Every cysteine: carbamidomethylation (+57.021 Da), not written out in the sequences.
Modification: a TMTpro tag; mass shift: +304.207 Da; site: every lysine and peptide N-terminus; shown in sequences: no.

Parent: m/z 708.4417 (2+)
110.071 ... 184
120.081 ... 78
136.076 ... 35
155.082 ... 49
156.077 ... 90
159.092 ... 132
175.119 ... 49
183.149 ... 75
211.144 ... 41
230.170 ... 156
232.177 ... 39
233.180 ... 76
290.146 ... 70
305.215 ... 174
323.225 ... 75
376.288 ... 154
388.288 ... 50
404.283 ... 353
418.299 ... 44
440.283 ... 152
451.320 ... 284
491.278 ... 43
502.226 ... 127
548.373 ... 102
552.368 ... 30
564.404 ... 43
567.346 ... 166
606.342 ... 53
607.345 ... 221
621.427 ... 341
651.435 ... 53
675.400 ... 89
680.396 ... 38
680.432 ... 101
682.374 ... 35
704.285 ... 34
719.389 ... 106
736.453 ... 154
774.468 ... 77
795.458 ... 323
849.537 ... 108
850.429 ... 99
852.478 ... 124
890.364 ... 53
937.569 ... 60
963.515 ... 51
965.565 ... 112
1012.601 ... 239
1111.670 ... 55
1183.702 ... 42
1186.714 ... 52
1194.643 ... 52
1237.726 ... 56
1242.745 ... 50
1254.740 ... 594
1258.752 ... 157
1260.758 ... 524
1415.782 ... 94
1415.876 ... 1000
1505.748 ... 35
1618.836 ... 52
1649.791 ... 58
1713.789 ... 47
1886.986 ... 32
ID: VYLDGLK - 0.99
Chemical formula: C54[13C]14H112N10[15N]4O17
Precursor mass error: +0.5 ppm
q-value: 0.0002
Precursor neutral mass: 1414.869 Da
Order taken from the database: none
Ion assignments:
110.071 ... 184 [?]
120.081 ... 78 [?]
136.076 ... 35 [Y immonium]
155.082 ... 49 [?]
156.077 ... 90 [?]
159.092 ... 132 [?]
175.119 ... 49 [?]
183.149 ... 75 [?]
211.144 ... 41 [?]
230.170 ... 156 [?]
232.177 ... 39 [?]
233.180 ... 76 [?]
290.146 ... 70 [?]
305.215 ... 174 [whole tag]
323.225 ... 75 [?]
376.288 ... 154 [a1]
388.288 ... 50 [?]
404.283 ... 353 [b1]
418.299 ... 44 [?]
440.283 ... 152 [?]
451.320 ... 284 [y1]
491.278 ... 43 [?]
502.226 ... 127 [?]
548.373 ... 102 [?]
552.368 ... 30 [?]
564.404 ... 43 [y2]
567.346 ... 166 [b2]
606.342 ... 53 [?]
607.345 ... 221 [?]
621.427 ... 341 [y3]
651.435 ... 53 [?]
675.400 ... 89 [?]
680.396 ... 38 [?]
680.432 ... 101 [b3]
682.374 ... 35 [?]
704.285 ... 34 [?]
719.389 ... 106 [?]
736.453 ... 154 [y4]
774.468 ... 77 [?]
795.458 ... 323 [b4]
849.537 ... 108 [y5]
850.429 ... 99 [?]
852.478 ... 124 [b5]
890.364 ... 53 [?]
937.569 ... 60 [a6]
963.515 ... 51 [?]
965.565 ... 112 [b6]
1012.601 ... 239 [y6]
1111.670 ... 55 [?]
1183.702 ... 42 [?]
1186.714 ... 52 [?]
1194.643 ... 52 [?]
1237.726 ... 56 [?]
1242.745 ... 50 [?]
1254.740 ... 594 [?]
1258.752 ... 157 [?]
1260.758 ... 524 [?]
1415.782 ... 94 [?]
1415.876 ... 1000 [precursor]
1505.748 ... 35 [?]
1618.836 ... 52 [?]
1649.791 ... 58 [?]
1713.789 ... 47 [?]
1886.986 ... 32 [?]

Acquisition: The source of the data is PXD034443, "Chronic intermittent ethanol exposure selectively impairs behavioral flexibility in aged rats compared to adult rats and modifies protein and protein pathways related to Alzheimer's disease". Material from Rattus norvegicus was analysed. Recorded for this sample: material: hippocampus; time: young adult (8 weeks old at start); tmt mix: ethanol gavage and water gavage rats; fraction: 12. Protease: trypsin. These spectra were measured on Q Exactive HF.